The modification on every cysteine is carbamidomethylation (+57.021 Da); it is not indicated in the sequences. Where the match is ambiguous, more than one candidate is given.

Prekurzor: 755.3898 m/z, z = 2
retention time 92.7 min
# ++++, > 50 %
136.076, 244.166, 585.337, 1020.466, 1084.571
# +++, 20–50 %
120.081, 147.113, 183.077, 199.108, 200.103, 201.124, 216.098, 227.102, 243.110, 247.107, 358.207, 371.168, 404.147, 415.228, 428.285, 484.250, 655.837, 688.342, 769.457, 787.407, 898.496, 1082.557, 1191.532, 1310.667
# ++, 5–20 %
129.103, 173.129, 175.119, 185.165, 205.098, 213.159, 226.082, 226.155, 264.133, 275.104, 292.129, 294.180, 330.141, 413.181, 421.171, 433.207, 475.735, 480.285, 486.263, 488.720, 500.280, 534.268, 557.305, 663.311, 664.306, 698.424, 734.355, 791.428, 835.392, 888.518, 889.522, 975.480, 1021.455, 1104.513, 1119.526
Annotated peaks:
175.119  y1
183.077  b2-NH3
200.103  b2
413.181  internal PEW
585.337  y5
655.837  y11^2+
698.424  y6
769.457  y7
898.496  y8
1084.571  y9
1310.667  y11
Call: AQPEWEALPAIER
Estimated probability: 99%
Other candidates: none in contention
Theoretical neutral mass: 1508.7623 Da
Mass error: +1.8 ppm
Protein match: Lactaldehyde dehydrogenase (aldA, P25553)
Residues: 56-68
Taxon: Escherichia coli
Observed mass: 1508.765 Da
Order not shown by the fragments: A1-Q2, P3-E4, P9-E12

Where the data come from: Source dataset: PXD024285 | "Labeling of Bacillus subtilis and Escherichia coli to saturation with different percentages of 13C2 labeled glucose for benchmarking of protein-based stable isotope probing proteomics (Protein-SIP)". The study's record names Escherichia coli and Bacillus subtilis subsp. subtilis 6051-HGW. Sample conditions: strain: K12; material: cells; medium: M9 minimal medium with glucose; treatment: glucose-2-13C labeling; dose: 0% 13C2 glucose (natural abundance). Digestion was done with trypsin. Acquired on Q Exactive Plus with HCD.